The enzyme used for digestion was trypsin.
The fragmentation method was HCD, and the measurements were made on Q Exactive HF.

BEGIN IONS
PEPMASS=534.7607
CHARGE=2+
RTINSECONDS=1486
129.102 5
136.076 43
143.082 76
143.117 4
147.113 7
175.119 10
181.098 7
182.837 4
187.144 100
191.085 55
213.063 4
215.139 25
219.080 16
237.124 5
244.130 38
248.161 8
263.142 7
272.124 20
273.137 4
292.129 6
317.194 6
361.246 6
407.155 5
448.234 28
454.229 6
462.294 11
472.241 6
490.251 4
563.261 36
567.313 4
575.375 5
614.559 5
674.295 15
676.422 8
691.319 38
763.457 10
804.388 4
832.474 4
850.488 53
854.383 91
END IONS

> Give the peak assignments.
a_2 at 187.144 | y_7 at 854.383 | int AA at 143.082 | Y immonium at 136.076 | y_6 at 691.319 | y_5 at 563.261 | y_4 at 448.234 | b_2 at 215.139 | y_6-NH3 at 674.295 | y_1 at 175.119 | int YQ at 292.129 | y_3 at 317.194 | int YQD at 407.155

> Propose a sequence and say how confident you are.
TLYQDMAAR - high, 99%

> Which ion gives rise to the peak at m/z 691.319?
m/z 691.319 represents y_6, namely the last 6 residues (QDMAAR), charge 1+.

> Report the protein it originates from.
Large ribosomal subunit protein eL20A (RPL20A, P0CX23), residues 105 to 113.